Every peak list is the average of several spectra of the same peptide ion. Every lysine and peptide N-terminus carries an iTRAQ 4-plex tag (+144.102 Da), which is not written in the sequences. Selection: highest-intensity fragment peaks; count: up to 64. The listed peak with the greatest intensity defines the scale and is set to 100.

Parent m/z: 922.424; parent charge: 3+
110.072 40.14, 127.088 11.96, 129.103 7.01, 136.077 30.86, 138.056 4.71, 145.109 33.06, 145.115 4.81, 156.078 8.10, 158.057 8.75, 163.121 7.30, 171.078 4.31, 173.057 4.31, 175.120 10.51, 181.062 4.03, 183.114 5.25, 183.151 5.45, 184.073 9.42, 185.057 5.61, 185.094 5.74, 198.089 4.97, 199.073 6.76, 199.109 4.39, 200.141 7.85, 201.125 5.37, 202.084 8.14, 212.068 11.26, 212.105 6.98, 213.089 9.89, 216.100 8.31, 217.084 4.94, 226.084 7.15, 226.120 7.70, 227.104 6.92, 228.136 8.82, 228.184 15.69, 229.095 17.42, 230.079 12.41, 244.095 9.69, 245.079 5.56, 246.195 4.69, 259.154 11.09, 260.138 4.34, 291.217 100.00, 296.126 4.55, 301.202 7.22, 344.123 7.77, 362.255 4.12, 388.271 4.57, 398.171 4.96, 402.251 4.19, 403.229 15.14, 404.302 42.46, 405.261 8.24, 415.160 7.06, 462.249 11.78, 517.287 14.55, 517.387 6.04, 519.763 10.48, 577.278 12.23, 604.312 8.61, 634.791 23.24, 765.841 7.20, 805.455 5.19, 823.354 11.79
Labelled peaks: y1 291.22; y2 404.30; y3 517.39; b1 259.15; b5++ 462.25; b6++ 519.76; b7++ 577.28; b8++ 634.79; b10++ 765.84; b11++ 823.35; immonium Y 136.08; whole tag 145.11
Interpretation: NYNKDDDDFDDMDENNILK (99%)
Matched intensity: 42%; Bonds covered: 10 of 18

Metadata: Source organism: Plasmodium falciparum. The data were collected using HCD fragmentation.